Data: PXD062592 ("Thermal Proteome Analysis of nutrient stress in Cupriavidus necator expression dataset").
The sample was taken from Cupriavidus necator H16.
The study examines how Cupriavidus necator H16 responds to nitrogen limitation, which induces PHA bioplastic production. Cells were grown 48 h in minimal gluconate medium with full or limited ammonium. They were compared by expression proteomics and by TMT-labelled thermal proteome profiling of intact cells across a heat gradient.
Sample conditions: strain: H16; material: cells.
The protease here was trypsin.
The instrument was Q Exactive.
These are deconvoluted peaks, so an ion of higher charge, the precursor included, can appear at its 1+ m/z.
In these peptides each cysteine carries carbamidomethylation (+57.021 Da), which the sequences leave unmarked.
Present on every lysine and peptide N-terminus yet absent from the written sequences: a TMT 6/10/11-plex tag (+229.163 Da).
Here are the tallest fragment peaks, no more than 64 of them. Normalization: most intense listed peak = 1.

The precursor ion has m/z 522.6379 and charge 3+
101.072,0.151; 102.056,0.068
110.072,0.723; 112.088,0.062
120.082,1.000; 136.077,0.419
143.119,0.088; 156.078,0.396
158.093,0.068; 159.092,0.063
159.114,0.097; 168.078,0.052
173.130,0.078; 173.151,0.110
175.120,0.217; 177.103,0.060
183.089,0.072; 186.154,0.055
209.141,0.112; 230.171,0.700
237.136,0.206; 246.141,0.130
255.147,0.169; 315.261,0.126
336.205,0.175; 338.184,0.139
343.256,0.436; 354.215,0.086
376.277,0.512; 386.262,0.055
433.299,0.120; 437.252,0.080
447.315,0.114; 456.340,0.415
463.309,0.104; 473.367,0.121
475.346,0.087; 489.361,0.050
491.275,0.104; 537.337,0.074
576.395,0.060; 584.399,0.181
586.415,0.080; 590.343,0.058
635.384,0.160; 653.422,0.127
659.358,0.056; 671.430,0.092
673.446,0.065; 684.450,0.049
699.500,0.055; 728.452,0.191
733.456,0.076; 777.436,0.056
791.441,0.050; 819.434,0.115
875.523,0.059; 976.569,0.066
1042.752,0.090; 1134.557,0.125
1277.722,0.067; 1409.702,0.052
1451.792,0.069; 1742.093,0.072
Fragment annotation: 156.078 (y1), 255.147 (y2), 354.215 (y3), 491.275 (y4), 246.141 (y4²⁺), 590.343 (y5), 343.256 (b1), 456.340 (b2), 584.399 (b3), 671.430 (b4), 728.452 (b5), 875.523 (b6), 976.569 (b7), 237.136 (y2-H2O), 336.205 (y3-H2O), 653.422 (b4-H2O), 315.261 (a1), 338.184 (TVH internal), 437.252 (TVHV internal), 101.072 (Imm-Q), 110.072 (Imm-H), 120.082 (Imm-F), 230.171 (whole tag)
Best match: LLQSGFTVHVVH
Chance of being right: 99%
PTMs: only the fixed ones | Chemical formula: C70[13C]4H117N18[15N]O18 | Calculated mass: 1564.8929 Da | Matched intensity: 58% | Observed mass: 1564.892 Da | Termini: one end was not made by the enzyme | Stretches of unproven order: none